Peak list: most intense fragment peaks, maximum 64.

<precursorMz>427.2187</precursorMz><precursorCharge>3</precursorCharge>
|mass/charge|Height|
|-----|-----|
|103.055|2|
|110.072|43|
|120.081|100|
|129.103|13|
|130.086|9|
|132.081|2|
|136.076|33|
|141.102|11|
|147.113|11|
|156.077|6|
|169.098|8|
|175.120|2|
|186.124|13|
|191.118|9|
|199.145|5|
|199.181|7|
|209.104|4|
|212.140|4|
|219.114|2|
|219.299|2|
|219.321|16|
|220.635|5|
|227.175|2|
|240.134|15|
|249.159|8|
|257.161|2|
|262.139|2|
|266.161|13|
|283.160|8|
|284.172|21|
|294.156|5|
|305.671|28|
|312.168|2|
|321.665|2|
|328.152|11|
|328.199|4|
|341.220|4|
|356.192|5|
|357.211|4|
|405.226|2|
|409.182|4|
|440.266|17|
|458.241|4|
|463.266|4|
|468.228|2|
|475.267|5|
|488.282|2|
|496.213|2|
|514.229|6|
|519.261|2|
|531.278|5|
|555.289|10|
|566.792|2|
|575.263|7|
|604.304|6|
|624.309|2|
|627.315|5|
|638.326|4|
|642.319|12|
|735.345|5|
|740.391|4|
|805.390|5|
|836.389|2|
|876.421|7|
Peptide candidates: {"FAK(cam)AYSDGVHK": "90%"}
Formula: C58H86N16O17 | Monoisotopic mass: 1278.6357 Da | Matched intensity: 61% | Bonds covered: 9 of 10 | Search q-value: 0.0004 | Precursor neutral mass: 1278.634 Da
Fragment annotation: 147.113 y1 +K; 284.172 y2 +H; 440.266 y4 +GV; 220.635 y4^2; 555.289 y5 +D; 642.319 y6 +S; 321.665 y6^2; 805.390 y7 +Y; 876.421 y8 +A; 531.278 y9^2 +K(cam); 566.792 y10^2 +A; 219.114 b2 +FA; 475.267 b4 +K(cam)A; 638.326 b5 +Y; 129.103 y1-H2O; 130.086 y1-NH3; 266.161 y2-H2O; 624.309 y6-H2O; 458.241 b4-NH3; 191.118 a2; 257.161 internal AK(cam); 294.156 internal GVH; 328.199 internal AK(cam)A; 409.182 internal DGVH; 110.072 immonium H; 120.081 immonium F; 136.076 immonium Y

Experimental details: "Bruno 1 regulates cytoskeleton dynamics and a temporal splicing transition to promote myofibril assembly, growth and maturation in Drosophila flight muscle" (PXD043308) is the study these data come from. Organism: Drosophila melanogaster. Conditions of this sample: material: flight muscle. Digestion enzyme: trypsin. Instrument: Q Exactive HF, HCD.